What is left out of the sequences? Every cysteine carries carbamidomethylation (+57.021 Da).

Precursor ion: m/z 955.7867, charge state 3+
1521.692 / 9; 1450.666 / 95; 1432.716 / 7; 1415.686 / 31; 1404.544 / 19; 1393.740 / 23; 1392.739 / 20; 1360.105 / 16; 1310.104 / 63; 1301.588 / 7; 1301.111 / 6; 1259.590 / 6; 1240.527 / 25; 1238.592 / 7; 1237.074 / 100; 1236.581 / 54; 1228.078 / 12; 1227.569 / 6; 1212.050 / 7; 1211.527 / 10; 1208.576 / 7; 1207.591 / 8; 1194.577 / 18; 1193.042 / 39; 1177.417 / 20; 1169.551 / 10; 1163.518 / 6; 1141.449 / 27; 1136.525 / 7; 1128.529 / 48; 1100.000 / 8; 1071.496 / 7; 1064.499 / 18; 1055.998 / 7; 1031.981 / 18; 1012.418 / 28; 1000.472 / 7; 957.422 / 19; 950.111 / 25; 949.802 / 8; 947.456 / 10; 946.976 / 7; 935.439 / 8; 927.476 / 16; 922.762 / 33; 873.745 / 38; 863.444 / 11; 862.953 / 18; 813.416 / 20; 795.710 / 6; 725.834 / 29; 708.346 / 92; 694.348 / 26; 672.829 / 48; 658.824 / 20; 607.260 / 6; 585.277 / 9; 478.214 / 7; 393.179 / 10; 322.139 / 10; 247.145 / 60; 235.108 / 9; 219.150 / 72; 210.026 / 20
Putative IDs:
1) VFFSEGAQANRHAPLVEFEEEESDK, probability 99%
Modified residues: none; Precursor error: +4.5 ppm; Bond coverage: 17 of 24; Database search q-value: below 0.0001; Protein: Methylcrotonoyl-CoA carboxylase subunit alpha, mitochondrial (Mccc1, Q99MR8); Species: Mus musculus; Precursor neutral mass: 2864.338 Da; Order taken from the database: A9-R11, P14-L15, F18-E20, E22-D24
Fragment assignments: {"478.214": "y4", "607.260": "y5", "1012.418": "y8", "1141.449": "y9", "1240.527": "y10", "1450.666": "y12", "725.834": "y12 2+", "1521.692": "y13", "1000.472": "y17 2+", "1064.499": "y18 2+", "1100.000": "y19 2+", "1128.529": "y20 2+", "1193.042": "y21 2+", "1236.581": "y22 2+", "1310.104": "y23 2+", "873.745": "y23 3+", "922.762": "y24 3+", "247.145": "b2", "1207.591": "b11", "672.829": "b12 2+", "1415.686": "b13", "708.346": "b13 2+", "813.416": "b15 2+", "862.953": "b16 2+", "927.476": "b17 2+", "1194.577": "b21 2+", "1360.105": "b24 2+", "1055.998": "y18-NH3 2+", "1227.569": "y22-H2O 2+", "1228.078": "y22-NH3 2+", "1301.111": "y23-H2O 2+", "1301.588": "y23-NH3 2+", "219.150": "a2", "950.111": "prec-NH3 3+", "235.108": "internal FS", "1237.074": "y22 2+ 13C"}

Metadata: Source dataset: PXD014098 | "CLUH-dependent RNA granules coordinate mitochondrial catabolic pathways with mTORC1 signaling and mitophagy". The material is from Mus musculus. Experimental condition: material: primary hepatocytes; genotype: liver-specific Cluh knockout. Digest: trypsin. Precursors were fragmented using HCD; instrument: Q Exactive.